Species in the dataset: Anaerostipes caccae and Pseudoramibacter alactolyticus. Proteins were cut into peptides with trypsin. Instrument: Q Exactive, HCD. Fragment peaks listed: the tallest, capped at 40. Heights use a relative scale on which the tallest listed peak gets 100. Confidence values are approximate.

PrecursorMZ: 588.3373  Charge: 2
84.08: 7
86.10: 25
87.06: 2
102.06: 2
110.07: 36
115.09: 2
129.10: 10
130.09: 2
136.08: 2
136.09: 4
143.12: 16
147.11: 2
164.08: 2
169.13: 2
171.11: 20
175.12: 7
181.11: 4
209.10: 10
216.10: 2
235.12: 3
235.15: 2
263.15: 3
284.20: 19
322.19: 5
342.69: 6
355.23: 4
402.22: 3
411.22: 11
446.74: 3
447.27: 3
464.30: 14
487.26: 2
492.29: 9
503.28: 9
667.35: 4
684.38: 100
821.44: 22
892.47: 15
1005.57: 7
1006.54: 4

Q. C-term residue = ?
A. R (arginine).

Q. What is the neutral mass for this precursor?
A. 1174.660 Da, where the mass equals 2 times (m/z − 1.00728).

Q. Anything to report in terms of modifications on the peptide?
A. No, none to report.

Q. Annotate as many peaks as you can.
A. 86.10 immonium L/I, 87.06 immonium N, 110.07 immonium H, 143.12 a2, 171.11 b2, 175.12 y1, 181.11 int AH-CO, 209.10 int AH, 235.12 int HP, 284.20 b3, 322.19 int LAH, 342.69 y6++, 355.23 b4, 411.22 y7++, 446.74 y8++, 464.30 a5, 492.29 b5, 503.28 y9++, 684.38 y6, 821.44 y7, 892.47 y8, 1005.57 y9

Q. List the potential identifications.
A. AVLAHPGQNLR
ID confidence: 99%

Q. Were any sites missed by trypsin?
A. No missed sites.

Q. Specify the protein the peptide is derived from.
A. PHP domain protein (ANACAC_02841, B0MH79, Anaerostipes caccae), residues 215 to 225.